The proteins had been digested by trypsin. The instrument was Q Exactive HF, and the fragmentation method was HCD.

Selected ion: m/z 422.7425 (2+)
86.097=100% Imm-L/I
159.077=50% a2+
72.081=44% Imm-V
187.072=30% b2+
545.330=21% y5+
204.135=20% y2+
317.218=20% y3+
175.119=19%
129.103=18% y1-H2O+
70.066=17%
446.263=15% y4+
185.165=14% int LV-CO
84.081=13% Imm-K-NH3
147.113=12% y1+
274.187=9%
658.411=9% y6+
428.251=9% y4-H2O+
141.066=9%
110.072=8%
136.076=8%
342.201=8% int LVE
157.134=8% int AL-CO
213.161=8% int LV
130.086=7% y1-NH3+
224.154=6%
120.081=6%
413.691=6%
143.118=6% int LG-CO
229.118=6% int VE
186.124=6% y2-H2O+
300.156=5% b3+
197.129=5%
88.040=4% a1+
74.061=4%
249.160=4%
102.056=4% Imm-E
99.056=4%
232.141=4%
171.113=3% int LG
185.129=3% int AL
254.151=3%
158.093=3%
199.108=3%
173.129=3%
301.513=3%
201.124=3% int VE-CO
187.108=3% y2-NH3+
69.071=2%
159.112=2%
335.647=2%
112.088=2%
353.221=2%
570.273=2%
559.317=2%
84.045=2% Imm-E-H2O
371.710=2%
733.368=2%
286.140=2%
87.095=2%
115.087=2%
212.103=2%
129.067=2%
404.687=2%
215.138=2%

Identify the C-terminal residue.
The residue is lysine (K).

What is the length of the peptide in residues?
8 residues long.

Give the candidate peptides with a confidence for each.
DALVELGK
Reliability: 99%

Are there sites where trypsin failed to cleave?
No site was missed.

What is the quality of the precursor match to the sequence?
The mass error is +0.3 ppm, as the calculated m/z is 422.7424.

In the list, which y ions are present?
y1, y2, y3, y4, y5 and y6.